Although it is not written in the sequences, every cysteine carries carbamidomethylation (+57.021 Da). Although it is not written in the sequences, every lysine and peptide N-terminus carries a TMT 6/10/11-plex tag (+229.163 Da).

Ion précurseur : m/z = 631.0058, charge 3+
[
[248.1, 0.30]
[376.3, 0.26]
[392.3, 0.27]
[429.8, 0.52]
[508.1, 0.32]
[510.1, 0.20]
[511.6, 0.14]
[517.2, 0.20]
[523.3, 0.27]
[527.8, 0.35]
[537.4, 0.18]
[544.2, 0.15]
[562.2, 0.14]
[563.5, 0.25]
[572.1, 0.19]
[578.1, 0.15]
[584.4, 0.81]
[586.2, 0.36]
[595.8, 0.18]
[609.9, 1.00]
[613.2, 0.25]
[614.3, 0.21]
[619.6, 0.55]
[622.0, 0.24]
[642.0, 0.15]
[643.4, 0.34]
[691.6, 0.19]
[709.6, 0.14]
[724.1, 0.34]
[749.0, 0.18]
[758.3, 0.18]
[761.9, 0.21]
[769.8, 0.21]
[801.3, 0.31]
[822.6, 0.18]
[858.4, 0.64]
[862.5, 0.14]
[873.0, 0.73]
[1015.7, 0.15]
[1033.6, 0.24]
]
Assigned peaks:
248.1	y2 +TQ
510.1	y4 +DF
724.1	y6 +DV
1033.6	y9 +PVL
544.2	b3 +SVQ
643.4	b4 +V
801.3	b6 +SA
858.4	b7 +G
527.8	b9(2+) +PV
584.4	b10(2+) +L
642.0	b11(2+) +D
691.6	b12(2+) +V
749.0	b13(2+) +D
822.6	b14(2+) +F
873.0	b15(2+) +T
Interpretation: SVQVSAGPVLDVDFTQ
Estimated confidence: 0.90
Theoretical neutral mass: 1889.9937 Da
Explained intensity: 43%
Bonds covered: 11 of 15
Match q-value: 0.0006
Source protein: Nodal modulator 3 (PAPYR_3891, A0ABQ8UQM5)
Location: 465-480
Residues whose order the peaks leave open: S1-Q3, S5-A6, P8-V9

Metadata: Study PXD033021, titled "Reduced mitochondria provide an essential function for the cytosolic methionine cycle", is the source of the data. The sample was obtained from Paratrimastix pyriformis. Sample details: material: cells; tmt channels: differential centrifugation subcellular fractions (LOPIT). Enzymatic digestion was performed using trypsin. The spectra come from Orbitrap Fusion, and fragmentation was by CID. Fragment masses are of low resolution, good to about 0.5 m/z.